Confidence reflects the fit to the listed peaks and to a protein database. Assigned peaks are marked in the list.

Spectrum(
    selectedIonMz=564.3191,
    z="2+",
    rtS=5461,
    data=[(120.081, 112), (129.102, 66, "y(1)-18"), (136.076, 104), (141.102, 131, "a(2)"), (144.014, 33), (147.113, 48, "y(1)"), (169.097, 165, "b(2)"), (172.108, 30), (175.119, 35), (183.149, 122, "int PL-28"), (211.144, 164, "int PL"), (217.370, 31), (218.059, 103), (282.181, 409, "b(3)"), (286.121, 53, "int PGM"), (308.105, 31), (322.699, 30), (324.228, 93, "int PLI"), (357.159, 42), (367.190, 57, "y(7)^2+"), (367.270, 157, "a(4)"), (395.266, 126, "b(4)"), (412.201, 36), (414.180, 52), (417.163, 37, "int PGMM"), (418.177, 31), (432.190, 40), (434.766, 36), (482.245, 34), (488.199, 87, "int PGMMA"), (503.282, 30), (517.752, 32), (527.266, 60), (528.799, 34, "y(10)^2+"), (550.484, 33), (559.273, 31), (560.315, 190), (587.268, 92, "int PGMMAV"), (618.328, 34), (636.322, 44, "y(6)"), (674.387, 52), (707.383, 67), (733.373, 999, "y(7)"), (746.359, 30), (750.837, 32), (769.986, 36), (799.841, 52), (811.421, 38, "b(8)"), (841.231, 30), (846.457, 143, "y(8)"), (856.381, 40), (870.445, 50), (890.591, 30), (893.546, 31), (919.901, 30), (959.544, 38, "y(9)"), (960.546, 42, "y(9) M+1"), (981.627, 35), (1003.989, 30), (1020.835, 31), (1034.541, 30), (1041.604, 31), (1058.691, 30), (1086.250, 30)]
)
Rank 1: APLIPGMMAVK - 0.99
PTMs: none | Chemical formula: C51H90N12O12S2 | Theoretical neutral mass: 1126.6243 Da | Precursor mass error: -0.5 ppm | Cleavages seen: 7 of 10

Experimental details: Taxon: Chlamydomonas reinhardtii. Proteolysis was carried out with trypsin. Analysis was carried out on Orbitrap Fusion.